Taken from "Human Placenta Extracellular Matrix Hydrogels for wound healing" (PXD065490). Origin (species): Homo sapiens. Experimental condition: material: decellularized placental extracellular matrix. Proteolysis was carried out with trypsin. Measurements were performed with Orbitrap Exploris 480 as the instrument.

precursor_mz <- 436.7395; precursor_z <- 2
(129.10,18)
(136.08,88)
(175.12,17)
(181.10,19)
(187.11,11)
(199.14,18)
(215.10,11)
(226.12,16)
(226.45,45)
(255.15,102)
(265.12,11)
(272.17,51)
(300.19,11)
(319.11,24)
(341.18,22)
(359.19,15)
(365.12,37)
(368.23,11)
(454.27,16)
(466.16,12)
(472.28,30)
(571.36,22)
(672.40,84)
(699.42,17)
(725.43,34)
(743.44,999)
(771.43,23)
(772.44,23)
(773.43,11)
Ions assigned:
- y4+, 472.28
- y5+, 571.36
- y6+, 672.40
- y7+, 743.44
- y1-H2O+, 129.10
- y4-H2O+, 454.27
- y7-H2O+, 725.43
Putative IDs: {"EATVPDLK": "80%"}